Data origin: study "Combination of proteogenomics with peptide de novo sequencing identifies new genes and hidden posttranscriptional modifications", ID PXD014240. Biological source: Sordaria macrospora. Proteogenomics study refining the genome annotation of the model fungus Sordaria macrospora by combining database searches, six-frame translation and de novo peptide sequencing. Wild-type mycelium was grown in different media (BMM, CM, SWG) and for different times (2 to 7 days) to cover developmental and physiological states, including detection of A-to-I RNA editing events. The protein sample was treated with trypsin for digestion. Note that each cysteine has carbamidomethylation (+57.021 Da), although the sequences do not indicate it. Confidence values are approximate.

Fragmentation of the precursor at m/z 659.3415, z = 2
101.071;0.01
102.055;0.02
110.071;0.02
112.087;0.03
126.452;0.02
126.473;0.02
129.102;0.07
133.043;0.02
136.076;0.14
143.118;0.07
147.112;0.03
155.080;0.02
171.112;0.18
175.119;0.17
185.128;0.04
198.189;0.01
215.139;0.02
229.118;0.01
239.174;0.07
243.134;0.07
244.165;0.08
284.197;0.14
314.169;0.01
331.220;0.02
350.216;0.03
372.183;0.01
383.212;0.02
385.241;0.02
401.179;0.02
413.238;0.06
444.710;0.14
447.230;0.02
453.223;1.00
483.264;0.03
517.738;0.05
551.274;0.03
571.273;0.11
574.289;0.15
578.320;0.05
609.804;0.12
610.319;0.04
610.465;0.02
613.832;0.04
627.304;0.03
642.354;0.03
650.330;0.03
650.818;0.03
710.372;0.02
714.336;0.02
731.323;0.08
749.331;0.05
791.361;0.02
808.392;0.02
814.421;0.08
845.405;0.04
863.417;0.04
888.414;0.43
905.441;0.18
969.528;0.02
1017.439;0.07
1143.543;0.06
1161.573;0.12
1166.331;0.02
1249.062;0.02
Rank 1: VALEPGYPCRR
Est. probability: 0.99
Modified residues: only the fixed ones
Chemical formula: C57H92N18O16S
Mass error: +1.9 ppm
Bond coverage: 7 of 10
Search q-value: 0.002
Source protein: L-arabinitol 4-dehydrogenase (SMACR_01577, A0A8S9A1I1)
Species: Sordaria macrospora
Observed mass: 1316.668 Da
Peak identities: 175.119 = y1+ +R; 331.220 = y2+ +R; 808.392 = y6+; 905.441 = y7+ +P; 453.223 = y7++; 517.738 = y8++ +E; 574.289 = y9++ +L; 609.804 = y10++ +A; 171.112 = b2+ +VA; 284.197 = b3+ +L; 413.238 = b4+ +E; 571.273 = y4-NH3+; 791.361 = y6-NH3+; 888.414 = y7-NH3+; 444.710 = y7-NH3++; 143.118 = a2+; 385.241 = a4+; 650.330 = prec-H2O++; 650.818 = prec-NH3++; 155.080 = int. PG; 185.128 = int. AL; 215.139 = int. LE-CO; 243.134 = int. LE; 314.169 = int. ALE; 731.323 = int. PGYPCR; 102.055 = immonium E; 112.087 = immonium R-NH3; 133.043 = immonium C(cam); 136.076 = immonium Y